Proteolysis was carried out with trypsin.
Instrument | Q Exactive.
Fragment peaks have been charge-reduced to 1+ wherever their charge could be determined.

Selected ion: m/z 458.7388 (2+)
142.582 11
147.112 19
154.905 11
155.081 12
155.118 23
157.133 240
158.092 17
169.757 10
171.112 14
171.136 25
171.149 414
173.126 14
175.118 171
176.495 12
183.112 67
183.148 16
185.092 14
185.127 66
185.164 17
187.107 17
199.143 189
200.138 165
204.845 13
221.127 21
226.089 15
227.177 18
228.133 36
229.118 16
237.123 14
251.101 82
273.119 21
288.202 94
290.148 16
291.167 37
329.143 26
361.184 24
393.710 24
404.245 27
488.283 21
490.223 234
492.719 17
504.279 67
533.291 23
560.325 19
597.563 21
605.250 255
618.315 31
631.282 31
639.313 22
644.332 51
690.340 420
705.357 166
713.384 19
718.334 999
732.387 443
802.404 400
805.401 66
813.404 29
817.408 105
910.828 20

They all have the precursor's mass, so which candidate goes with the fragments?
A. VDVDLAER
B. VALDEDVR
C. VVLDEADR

C (VVLDEADR). The number of matched b and y ions is 3 for A, 3 for B and 8 for C.

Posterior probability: 99%
Fragment annotation: 718.33: y6, 171.15: a2, 605.25: y5, 490.22: y4, 199.14: b2, 175.12: y1, 817.41: y7, 361.18: y3, 273.12: y2-NH3, 158.09: y1-NH3, 290.15: y2, 229.12: internal LD